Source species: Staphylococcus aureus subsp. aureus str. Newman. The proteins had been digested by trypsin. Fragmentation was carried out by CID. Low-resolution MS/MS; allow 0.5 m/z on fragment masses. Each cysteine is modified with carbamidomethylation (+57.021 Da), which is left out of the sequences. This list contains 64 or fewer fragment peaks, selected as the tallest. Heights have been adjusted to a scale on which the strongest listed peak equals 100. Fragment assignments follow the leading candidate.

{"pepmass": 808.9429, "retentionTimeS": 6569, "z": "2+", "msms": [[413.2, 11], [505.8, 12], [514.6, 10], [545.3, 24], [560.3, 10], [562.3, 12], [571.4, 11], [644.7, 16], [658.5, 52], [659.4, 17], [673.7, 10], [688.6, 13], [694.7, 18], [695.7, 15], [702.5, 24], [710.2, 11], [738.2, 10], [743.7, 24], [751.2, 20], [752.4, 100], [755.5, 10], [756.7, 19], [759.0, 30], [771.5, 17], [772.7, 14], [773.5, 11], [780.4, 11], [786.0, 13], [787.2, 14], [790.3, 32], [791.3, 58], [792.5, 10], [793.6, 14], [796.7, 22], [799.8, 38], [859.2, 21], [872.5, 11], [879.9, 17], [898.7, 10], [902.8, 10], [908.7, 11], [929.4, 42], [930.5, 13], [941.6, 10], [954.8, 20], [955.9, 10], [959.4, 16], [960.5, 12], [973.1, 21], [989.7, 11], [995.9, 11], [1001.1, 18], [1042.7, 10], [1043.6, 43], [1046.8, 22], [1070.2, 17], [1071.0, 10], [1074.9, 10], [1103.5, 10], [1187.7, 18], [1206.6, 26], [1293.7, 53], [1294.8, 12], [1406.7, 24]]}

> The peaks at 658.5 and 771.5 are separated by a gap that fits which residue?
A gap of 113.0 fits leucine or isoleucine (L/I), residue mass 113.1.

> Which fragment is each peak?
752.4: y13^2
1293.7: y11
658.5: y5
1043.6: y9
929.4: y8
799.8: prec-18^2
1206.6: y10
1406.7: y12
545.3: y4
1187.7: b11
659.4: y5 M+1
771.5: y6
959.4: b9
930.5: y8 M+1
688.6: b6
960.5: b9 M+1
1294.8: y11 M+1
413.2: y3-17
872.5: y7
941.6: b9-18

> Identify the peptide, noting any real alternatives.
LPLSYNGTIIDQFK(+8.01), probability 0.99

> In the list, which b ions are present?
b6, b9 and b11.

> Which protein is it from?
Aminopeptidase PepS (pepS, A0A0H3K9D2), residues 274 to 287.